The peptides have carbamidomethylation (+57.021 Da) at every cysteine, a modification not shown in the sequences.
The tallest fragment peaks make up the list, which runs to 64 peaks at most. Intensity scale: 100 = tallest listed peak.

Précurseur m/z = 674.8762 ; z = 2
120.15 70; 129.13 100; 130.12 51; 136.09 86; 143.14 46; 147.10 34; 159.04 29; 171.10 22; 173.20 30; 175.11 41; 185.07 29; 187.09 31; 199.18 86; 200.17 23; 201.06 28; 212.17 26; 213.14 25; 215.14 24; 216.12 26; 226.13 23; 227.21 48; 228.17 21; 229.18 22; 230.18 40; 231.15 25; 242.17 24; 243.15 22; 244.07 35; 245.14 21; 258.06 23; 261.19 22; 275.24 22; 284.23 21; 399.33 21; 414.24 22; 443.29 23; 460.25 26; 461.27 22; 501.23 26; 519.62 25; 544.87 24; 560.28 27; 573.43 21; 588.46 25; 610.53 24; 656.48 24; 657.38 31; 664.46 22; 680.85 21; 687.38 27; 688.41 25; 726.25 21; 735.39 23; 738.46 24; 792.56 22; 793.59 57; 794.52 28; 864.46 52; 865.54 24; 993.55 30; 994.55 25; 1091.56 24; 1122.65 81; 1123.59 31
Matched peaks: y1 +R = 175.11; y4 +IAT = 460.25; y5 +I = 573.43; y7 +GY = 793.59; y8 +A = 864.46; y9 +E = 993.55; y10 +E = 1122.65; b2 +LI = 227.21; y4-17 = 443.29; a2 = 199.18; imm(Y) = 136.09; y7 13C = 794.52; y8 13C = 865.54; y10 13C = 1123.59
Sequence: LIEEAGYIIATR
Estimated confidence: 99%
Could also be: none close
PTMs: none
Formula: C61H101N15O19
Explained intensity: 31%
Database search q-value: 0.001
Species: Exaiptasia diaphana

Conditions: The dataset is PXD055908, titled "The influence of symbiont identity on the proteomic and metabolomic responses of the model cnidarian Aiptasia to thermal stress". Sample: Exaiptasia diaphana. Conditions of this sample: material: host tissue fraction (symbionts removed). Proteins were subjected to digestion with trypsin. Spectra from Orbitrap Fusion Lumos, fragmentation method HCD. Fragment m/z values are accurate only to about 0.5.